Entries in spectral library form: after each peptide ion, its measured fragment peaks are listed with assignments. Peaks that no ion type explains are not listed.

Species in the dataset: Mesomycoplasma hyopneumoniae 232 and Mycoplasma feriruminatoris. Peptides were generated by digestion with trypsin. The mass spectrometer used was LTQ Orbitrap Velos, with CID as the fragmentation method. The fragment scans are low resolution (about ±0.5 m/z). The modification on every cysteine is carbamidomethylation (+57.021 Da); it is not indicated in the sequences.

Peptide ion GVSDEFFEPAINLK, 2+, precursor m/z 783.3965
357.2 40 y3-NH3+
374.2 141 y3+
470.2 80 b5-H2O+
487.3 51 y4+
488.2 87 b5+
558.4 42 y5+
607.3 32 a6+
617.3 83 b6-H2O+
635.2 115 b6+
636.4 28 b6+ 13C
655.4 999 y6+
656.4 248 y6+ 13C
893.3 104 b8-H2O+
894.4 51 b8-H2O+ 13C
911.4 274 b8+
912.3 109 b8+ 13C
931.5 755 y8+
932.5 250 y8+ 13C
1078.6 275 y9+
1079.6 149 y9+ 13C
1192.5 219 b11+
1193.5 118 b11+ 13C
1207.6 33 y10+
1306.7 36 b12+
1322.7 37 y11+
1419.8 35 b13+
1420.7 33 b13+ 13C
Estimated probability: 99%

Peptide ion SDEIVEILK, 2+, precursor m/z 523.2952
175.0 30 a2+
203.0 139 b2+
260.2 83 y2+
314.1 40 b3-H2O+
332.1 233 b3+
373.3 63 y3+
417.3 77 a4+
427.3 107 b4-H2O+
445.2 208 b4+
484.3 101 y4-H2O+
544.4 51 b5+
601.4 999 y5+
602.5 59 y5+ 13C
714.5 453 y6+
786.5 63 b7+
843.6 461 y7+
899.5 75 b8+
Estimated probability: 99%

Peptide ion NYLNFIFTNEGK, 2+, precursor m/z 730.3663
250.1 178 a2+
278.0 140 b2+
373.2 70 b3-H2O+
391.1 316 b3+
392.2 40 b3+ 13C
447.2 88 y4+
488.2 57 b4-NH3+
505.3 67 b4+
548.2 253 y5+
549.3 57 y5+ 13C
634.4 37 b5-H2O+
635.3 143 b5-NH3+
636.4 35 b5-NH3+ 13C
652.3 297 b5+
653.4 77 b5+ 13C
695.4 999 y6+
696.4 201 y6+ 13C
748.5 115 b6-NH3+
749.5 35 b6-NH3+ 13C
765.4 104 b6+
766.4 51 b6+ 13C
790.4 38 y7-H2O+
808.4 636 y7+
809.5 182 y7+ 13C
895.6 72 b7-NH3+
912.5 71 b7+
955.6 398 y8+
956.6 181 y8+ 13C
1052.5 48 y9-NH3+
1069.5 547 y9+
1070.6 278 y9+ 13C
1182.6 395 y10+
1183.6 231 y10+ 13C
1256.6 36 b10+
1257.6 33 b10+ 13C
Estimated probability: 99%

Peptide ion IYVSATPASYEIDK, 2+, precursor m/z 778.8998
249.1 67 a2+
277.1 131 b2+
376.3 63 b3+
504.3 41 y4+
516.3 45 b5-H2O+
534.4 65 b5+
617.3 161 b6-H2O+
618.2 39 b6-H2O+ 13C
632.0 268 y12-H2O++
635.5 79 b6+
636.5 30 b6+ 13C
641.0 107 y12++
922.5 999 y8+
923.4 427 y8+ 13C
1023.5 491 y9+
1024.5 216 y9+ 13C
1053.6 32 b10+
1076.6 52 y10-H2O+
1094.6 118 y10+
1095.5 81 y10+ 13C
1163.6 122 y11-H2O+
1181.7 286 y11+
1182.6 135 b11+
1262.8 69 y12-H2O+
1280.7 183 y12+
1281.7 103 y12+ 13C
Estimated probability: 99%